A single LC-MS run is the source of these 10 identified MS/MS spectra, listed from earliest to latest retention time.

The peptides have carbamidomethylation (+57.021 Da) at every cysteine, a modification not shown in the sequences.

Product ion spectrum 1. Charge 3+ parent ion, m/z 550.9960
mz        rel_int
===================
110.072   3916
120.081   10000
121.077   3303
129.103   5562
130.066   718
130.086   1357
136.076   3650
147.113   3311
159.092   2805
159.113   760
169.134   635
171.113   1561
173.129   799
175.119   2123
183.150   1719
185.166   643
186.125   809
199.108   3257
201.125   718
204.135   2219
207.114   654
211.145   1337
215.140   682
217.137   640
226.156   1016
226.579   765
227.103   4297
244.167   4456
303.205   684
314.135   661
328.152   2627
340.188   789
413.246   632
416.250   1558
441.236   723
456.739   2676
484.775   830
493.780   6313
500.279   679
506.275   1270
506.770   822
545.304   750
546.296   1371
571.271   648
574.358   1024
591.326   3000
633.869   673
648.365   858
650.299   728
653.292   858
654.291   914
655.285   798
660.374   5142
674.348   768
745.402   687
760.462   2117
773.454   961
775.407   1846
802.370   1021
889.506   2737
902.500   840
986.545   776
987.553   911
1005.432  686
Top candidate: RVYEGGLHVLGIIPK
Certainty: high, 90%
Could also be: none close
Calculated mass: 1649.9617 Da
Share of listed intensity explained: 37%
Bond coverage: 6 of 14
Assigned peaks:
147.113 → y1 +K
244.167 → y2 +P
775.407 → b7
456.739 → b8 2+ +H
506.275 → b9 2+ +V
591.326 → b11 2+ +LG
129.103 → y1-H2O
130.086 → y1-NH3
226.156 → y2-H2O
120.081 → b2-NH3 2+
110.072 → imm H
136.076 → imm Y

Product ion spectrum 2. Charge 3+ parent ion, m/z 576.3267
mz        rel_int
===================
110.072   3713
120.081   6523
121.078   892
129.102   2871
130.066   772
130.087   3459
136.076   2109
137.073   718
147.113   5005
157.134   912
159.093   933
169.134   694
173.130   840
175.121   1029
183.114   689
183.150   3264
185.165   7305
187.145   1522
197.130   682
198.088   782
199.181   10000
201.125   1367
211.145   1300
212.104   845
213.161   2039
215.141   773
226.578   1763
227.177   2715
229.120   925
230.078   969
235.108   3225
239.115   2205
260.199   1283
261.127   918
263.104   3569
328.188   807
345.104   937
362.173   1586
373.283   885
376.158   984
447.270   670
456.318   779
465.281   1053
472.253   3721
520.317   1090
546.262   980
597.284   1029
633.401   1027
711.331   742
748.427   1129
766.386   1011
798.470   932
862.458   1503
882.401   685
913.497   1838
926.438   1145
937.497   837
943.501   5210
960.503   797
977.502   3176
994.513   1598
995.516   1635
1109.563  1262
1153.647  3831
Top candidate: LVDFVPLPQAYHSIK
Certainty: high, 90%
Could also be: none close
Calculated mass: 1725.9454 Da
Share of listed intensity explained: 42%
Bond coverage: 6 of 14
Assigned peaks:
147.113 → y1 +K
260.199 → y2 +I
943.501 → y8
472.253 → y8 2+
1153.647 → y10 +PL
213.161 → b2 +LV
328.188 → b3 +D
129.102 → y1-H2O
130.087 → y1-NH3
185.165 → a2
362.173 → internal VDF
597.284 → internal PQAYH
110.072 → imm H
120.081 → imm F
136.076 → imm Y

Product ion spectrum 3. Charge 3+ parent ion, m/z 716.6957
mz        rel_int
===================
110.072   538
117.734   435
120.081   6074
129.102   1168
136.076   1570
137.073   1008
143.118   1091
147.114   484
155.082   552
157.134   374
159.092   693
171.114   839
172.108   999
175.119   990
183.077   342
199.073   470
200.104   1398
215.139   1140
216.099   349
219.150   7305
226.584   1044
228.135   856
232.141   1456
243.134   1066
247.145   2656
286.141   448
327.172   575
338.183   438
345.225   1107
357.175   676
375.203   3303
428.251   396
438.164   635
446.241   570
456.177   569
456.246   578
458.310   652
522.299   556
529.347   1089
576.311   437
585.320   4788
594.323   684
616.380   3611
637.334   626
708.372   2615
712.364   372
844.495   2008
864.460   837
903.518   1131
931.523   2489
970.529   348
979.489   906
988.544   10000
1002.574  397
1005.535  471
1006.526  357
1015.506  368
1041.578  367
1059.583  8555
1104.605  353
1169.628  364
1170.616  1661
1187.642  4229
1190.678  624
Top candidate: AVADVIGVSNDQDGVADAIYR
Certainty: high, 90%
Could also be: none close
Calculated mass: 2147.0495 Da
Share of listed intensity explained: 13%
Bond coverage: 10 of 20
Assigned peaks:
175.119 → y1 +R
338.183 → y2 +Y
522.299 → y4 +AI
637.334 → y5 +D
708.372 → y6 +A
864.460 → y8 +GV
979.489 → y9 +D
171.114 → b2 +AV
357.175 → b4 +AD
456.246 → b5 +V
143.118 → a2
428.251 → a5
136.076 → imm Y

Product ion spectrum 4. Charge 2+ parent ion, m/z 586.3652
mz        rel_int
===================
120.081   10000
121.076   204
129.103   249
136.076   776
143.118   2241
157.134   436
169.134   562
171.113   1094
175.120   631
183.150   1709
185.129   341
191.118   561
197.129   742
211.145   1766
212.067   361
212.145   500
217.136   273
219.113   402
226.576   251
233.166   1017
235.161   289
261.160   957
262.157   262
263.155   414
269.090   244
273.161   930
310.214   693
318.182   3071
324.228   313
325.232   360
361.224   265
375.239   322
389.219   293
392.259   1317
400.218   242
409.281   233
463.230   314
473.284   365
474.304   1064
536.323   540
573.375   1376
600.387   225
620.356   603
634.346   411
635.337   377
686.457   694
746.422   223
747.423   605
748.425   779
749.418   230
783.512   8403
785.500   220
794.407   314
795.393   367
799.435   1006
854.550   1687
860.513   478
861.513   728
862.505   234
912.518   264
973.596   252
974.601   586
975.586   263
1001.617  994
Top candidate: GLFAPLVVVTR
Certainty: very high, 99%
Could also be: none close
Calculated mass: 1170.7125 Da
Share of listed intensity explained: 70%
Bond coverage: 8 of 10
Assigned peaks:
175.120 → y1 +R
375.239 → y3 +VT
474.304 → y4 +V
573.375 → y5 +V
686.457 → y6 +L
783.512 → y7 +P
392.259 → y7 2+
854.550 → y8 +A
1001.617 → y9 +F
171.113 → b2 +GL
318.182 → b3 +F
389.219 → b4 +A
143.118 → a2
361.224 → a4
183.150 → internal PL-CO
191.118 → internal FA-CO
211.145 → internal PL
219.113 → internal FA
233.166 → internal LF-CO
261.160 → internal LF
310.214 → internal PLV
409.281 → internal PLVV
120.081 → imm F

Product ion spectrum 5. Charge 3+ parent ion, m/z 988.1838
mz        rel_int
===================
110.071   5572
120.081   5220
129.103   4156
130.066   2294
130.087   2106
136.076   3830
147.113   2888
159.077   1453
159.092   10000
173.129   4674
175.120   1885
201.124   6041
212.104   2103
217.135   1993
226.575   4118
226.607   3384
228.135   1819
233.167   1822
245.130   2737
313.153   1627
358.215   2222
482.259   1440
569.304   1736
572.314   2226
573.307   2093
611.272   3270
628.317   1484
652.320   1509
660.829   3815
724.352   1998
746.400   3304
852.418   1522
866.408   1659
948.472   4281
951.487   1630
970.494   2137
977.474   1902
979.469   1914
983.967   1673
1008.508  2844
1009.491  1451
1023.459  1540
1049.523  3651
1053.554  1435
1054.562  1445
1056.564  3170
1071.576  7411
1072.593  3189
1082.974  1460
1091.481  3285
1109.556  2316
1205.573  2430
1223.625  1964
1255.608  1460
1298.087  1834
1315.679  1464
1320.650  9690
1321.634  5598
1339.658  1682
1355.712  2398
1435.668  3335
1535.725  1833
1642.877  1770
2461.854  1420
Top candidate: SLLNASGSNKVPFLVDPNTGVQLGDYEK
Certainty: high, 90%
Could also be: none close
Calculated mass: 2961.5084 Da
Share of listed intensity explained: 55%
Bond coverage: 12 of 27
Assigned peaks:
147.113 → y1 +K
611.272 → y5
724.352 → y6 +L
852.418 → y7 +Q
951.487 → y8 +V
1008.508 → y9 +G
1109.556 → y10 +T
1320.650 → y12 +PN
660.829 → y12 2+
1435.668 → y13 +D
201.124 → b2 +SL
1071.576 → b11
1315.679 → b13 +PF
1642.877 → b16 +LVD
129.103 → y1-H2O
130.087 → y1-NH3
130.066 → y2-NH3 2+
1205.573 → y11-H2O
652.320 → y12-NH3 2+
1223.625 → y23-H2O 2+
482.259 → b5-NH3
569.304 → b6-NH3
1053.554 → b11-H2O
1054.562 → b11-NH3
173.129 → a2
159.077 → internal AS
212.104 → internal PN
217.135 → internal PF-CO
228.135 → internal LN
245.130 → internal PF
313.153 → internal PNT
358.215 → internal PFL
572.314 → internal PFLVD
120.081 → imm F
136.076 → imm Y

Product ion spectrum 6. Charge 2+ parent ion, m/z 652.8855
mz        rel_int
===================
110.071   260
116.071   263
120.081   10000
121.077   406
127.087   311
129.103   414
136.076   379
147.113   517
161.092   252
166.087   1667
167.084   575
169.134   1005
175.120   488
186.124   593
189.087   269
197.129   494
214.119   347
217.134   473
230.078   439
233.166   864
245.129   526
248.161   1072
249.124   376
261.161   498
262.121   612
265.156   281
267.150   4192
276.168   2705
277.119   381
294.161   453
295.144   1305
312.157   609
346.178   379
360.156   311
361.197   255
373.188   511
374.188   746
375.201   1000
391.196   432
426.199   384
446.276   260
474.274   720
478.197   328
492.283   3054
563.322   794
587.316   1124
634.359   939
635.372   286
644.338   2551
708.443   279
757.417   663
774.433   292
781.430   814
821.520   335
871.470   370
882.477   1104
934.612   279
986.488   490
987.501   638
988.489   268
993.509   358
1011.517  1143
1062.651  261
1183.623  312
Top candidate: GGQGALLLSFITK
Certainty: very high, 99%
Could also be: none close
Calculated mass: 1303.7500 Da
Share of listed intensity explained: 24%
Bond coverage: 6 of 12
Assigned peaks:
147.113 → y1 +K
248.161 → y2 +T
708.443 → y6
821.520 → y7 +L
934.612 → y8 +L
1062.651 → y10 +GA
129.103 → y1-H2O
120.081 → imm F
Likely also present: FFETFAAPFTK, 2+, precursor 653.33. Ions: b2 295.144, y4 492.283, y5 563.322, y6 634.359, y7 781.430, y8 882.477, y9 1011.517

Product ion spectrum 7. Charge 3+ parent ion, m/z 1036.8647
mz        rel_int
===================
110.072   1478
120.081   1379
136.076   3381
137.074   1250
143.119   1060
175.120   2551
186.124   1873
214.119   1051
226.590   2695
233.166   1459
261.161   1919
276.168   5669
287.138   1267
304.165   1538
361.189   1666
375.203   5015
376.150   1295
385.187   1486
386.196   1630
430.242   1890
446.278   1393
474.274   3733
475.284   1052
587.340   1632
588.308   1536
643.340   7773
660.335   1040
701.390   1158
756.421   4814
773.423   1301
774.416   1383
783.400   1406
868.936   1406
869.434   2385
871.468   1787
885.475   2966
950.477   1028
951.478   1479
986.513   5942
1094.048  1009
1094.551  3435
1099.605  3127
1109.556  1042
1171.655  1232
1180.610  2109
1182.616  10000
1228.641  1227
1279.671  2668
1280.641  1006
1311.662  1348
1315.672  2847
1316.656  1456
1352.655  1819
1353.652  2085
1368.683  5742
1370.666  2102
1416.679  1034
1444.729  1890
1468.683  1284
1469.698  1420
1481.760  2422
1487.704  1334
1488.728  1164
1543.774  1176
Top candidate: GLSSDLQSGHVVVSAQVESELTELPLEER
Certainty: high, 90%
Could also be: none close
Calculated mass: 3107.5623 Da
Share of listed intensity explained: 33%
Bond coverage: 13 of 28
Assigned peaks:
175.120 → y1 +R
304.165 → y2 +E
643.340 → y5 +PLE
756.421 → y6 +L
885.475 → y7 +E
986.513 → y8 +T
1099.605 → y9 +L
1228.641 → y10 +E
1315.672 → y11 +S
1444.729 → y12 +E
1543.774 → y13 +V
1180.610 → b12
1279.671 → b13 +V
783.400 → b16 2+ +SAQ
287.138 → y2-NH3
1316.656 → y24-NH3 2+
143.119 → a2
110.072 → imm H

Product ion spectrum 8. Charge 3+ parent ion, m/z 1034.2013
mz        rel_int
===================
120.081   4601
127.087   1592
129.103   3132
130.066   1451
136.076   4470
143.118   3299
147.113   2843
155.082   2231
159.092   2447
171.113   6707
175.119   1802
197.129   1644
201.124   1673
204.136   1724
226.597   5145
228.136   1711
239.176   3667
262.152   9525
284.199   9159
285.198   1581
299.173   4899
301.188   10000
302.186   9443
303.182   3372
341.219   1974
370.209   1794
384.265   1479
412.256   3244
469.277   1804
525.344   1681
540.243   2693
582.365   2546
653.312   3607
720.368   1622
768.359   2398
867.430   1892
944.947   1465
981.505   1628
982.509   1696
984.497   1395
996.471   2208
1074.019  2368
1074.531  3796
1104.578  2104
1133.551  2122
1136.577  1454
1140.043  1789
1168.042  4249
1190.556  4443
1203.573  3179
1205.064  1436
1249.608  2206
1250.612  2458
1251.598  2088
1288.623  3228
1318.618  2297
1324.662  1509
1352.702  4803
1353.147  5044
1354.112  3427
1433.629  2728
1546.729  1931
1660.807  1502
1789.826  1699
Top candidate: VAIIGAGLAGMSTAVELLDQGHEVDIYDSR
Certainty: very high, 99%
Could also be: none close
Calculated mass: 3099.5547 Da
Share of listed intensity explained: 42%
Bond coverage: 18 of 29
Assigned peaks:
175.119 → y1 +R
262.152 → y2 +S
540.243 → y4 +YD
768.359 → y6 +DI
867.430 → y7 +V
996.471 → y8 +E
1133.551 → y9 +H
1190.556 → y10 +G
1318.618 → y11 +Q
1433.629 → y12 +D
1546.729 → y13 +L
1074.019 → y19 2+
1168.042 → y21 2+ +GM
1203.573 → y22 2+ +A
1288.623 → y24 2+ +GL
171.113 → b2 +VA
284.199 → b3 +I
525.344 → b6 +IGA
582.365 → b7 +G
1251.598 → y23-NH3 2+
143.118 → a2
299.173 → internal IGAG
136.076 → imm Y

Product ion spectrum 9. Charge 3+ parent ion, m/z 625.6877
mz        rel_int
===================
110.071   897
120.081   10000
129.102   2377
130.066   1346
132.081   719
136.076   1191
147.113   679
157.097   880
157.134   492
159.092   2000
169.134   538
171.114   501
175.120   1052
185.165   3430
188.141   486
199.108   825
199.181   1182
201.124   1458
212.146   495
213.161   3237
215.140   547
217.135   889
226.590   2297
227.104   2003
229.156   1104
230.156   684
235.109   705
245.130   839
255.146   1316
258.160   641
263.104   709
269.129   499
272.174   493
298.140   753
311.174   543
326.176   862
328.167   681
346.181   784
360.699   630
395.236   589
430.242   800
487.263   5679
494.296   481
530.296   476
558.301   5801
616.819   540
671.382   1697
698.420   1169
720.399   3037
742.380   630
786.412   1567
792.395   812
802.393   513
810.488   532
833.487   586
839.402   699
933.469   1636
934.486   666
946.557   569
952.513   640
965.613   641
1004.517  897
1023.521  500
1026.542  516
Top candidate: LVLSPFTLAFDIAGSAPR
Certainty: very high, 99%
Could also be: none close
Calculated mass: 1874.0302 Da
Share of listed intensity explained: 50%
Bond coverage: 9 of 17
Assigned peaks:
175.120 → y1 +R
272.174 → y2 +P
430.242 → y4 +SA
487.263 → y5 +G
558.301 → y6 +A
671.382 → y7 +I
786.412 → y8 +D
1004.517 → y10 +AF
213.161 → b2 +LV
255.146 → y2-NH3
185.165 → a2
201.124 → internal LS
215.140 → internal TL
217.135 → internal PF-CO
235.109 → internal FD-CO
245.130 → internal PF
263.104 → internal FD
530.296 → internal PFTLA
120.081 → imm F

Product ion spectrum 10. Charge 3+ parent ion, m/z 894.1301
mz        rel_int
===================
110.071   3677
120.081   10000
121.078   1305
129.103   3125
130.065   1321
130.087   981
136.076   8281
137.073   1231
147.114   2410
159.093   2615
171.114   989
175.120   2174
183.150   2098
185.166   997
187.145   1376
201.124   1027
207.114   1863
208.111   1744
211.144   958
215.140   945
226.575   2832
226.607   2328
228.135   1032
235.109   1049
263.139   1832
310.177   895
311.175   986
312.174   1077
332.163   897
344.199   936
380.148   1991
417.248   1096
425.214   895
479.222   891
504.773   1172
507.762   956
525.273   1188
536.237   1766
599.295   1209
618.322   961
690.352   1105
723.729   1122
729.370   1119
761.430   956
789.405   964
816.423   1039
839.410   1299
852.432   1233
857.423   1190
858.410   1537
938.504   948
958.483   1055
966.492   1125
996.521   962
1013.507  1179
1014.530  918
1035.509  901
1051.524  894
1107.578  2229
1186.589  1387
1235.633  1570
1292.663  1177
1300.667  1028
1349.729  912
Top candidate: [Acetyl]-SSYVGVLVSDPWLQSQFTQVELR
Certainty: high, 90%
Could also be: none close
Calculated mass: 2679.3544 Da
Share of listed intensity explained: 36%
Bond coverage: 8 of 22
Assigned peaks:
175.120 → y1 +R
417.248 → y3 +EL
1107.578 → y9
1235.633 → y10 +Q
618.322 → y10 2+
816.423 → y13 2+ +PWL
380.148 → b3 +[Acetyl]-SSY
479.222 → b4 +V
536.237 → b5 +G
958.483 → y16-NH3 2+
1014.530 → y17-H2O 2+
120.081 → imm F
136.076 → imm Y
159.093 → imm W

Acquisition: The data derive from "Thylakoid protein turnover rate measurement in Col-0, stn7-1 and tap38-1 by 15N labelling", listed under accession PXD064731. Species of origin: Arabidopsis thaliana. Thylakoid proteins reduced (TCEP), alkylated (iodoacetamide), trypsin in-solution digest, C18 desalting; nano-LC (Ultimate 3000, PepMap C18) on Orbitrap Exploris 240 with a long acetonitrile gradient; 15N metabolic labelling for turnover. Sample details: strain: Col-0; genotype: wild type; treatment: 15N metabolic labelling. The peptides result from digestion with trypsin. MS instrument: Orbitrap Exploris 240 | fragmentation: HCD.